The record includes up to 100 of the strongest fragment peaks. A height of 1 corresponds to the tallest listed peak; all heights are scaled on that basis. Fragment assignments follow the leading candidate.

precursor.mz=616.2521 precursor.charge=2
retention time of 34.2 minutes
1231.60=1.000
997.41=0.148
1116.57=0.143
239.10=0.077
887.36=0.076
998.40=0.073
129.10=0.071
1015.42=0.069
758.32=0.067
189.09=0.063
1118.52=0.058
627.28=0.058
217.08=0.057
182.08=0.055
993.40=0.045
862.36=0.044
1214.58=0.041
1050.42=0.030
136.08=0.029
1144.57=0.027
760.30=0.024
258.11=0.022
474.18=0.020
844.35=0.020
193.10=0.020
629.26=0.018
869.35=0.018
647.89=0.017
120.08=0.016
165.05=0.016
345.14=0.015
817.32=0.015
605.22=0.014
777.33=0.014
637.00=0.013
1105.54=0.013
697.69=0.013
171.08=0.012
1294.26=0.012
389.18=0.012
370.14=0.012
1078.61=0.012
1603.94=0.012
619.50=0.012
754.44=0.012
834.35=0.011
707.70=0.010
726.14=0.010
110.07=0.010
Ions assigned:
182.08: y1
239.10: y2
370.14: y3
627.28: y5
758.32: y6
887.36: y7
1015.42: y8
217.08: b2
345.14: b3
474.18: b4
605.22: b5
862.36: b7
993.40: b8
1050.42: b9
869.35: y7-H2O
997.41: y8-H2O
998.40: y8-NH3
844.35: b7-H2O
189.09: a2
389.18: EMK internal
136.08: immonium Y
Suggested sequence: SEQEMKEMGY, probability 0.99
Modifications: none; Precursor mass error: -0.0 ppm; From protein: Butyrophilin subfamily 3 member A2 (BTN3A2, P78410); Residues: 286-295; Species: Homo sapiens

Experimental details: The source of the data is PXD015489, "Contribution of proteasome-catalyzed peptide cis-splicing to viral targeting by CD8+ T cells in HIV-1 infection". Species sampled: Homo sapiens. Conditions of this sample: strain: C8166; material: T cell line cells; treatment: uninfected; extract: HLA class I-bound peptides (W6/32 immunoprecipitation). These are peptides measured without any protease digest. Instrument | Orbitrap Fusion Lumos.